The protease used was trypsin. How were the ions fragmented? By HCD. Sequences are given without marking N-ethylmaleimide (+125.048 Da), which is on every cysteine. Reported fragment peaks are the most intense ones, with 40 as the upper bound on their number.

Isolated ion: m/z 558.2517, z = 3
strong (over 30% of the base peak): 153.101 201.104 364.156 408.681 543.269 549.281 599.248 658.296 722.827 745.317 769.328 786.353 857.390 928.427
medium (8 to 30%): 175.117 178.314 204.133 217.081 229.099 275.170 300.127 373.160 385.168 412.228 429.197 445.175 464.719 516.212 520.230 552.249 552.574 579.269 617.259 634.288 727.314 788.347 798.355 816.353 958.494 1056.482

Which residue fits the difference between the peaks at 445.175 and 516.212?
The step is 71.037; alanine (A) has residue mass 71.037 and matches it.

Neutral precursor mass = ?
M = (m/z − 1.00728) × 3 = 1671.733 Da.

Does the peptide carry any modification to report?
No, none.

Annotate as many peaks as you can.
a2+ 201.104
y2+ 204.133
internal-SE 217.081
b2+ 229.099
y3+ 275.170
y7-NH3++ 385.168
y4+ 412.228
y8++ 429.197
b4+ 445.175
y9++ 464.719
b5+ 516.212
y10-NH3++ 520.230
y5+ 543.269
precursor-H2O+++ 552.249
precursor-NH3+++ 552.574
y11++ 579.269
b6-H2O+ 599.248
b6+ 617.259
y6+ 658.296
y14++ 722.827
b7-H2O+ 727.314
b7+ 745.317
y7-NH3+ 769.328
y7+ 786.353
y15++ 788.347
b8+ 816.353
y8+ 857.390
y9+ 928.427
y10+ 1056.482

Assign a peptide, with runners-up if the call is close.
PMSEATQAAQDMHAGK (99%)

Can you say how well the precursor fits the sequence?
-0.7 ppm, based on a calculated m/z of 558.2521.

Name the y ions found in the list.
y2, y3, y4, y5, y6, y7, y8, y9, y10, y11, y14 and y15.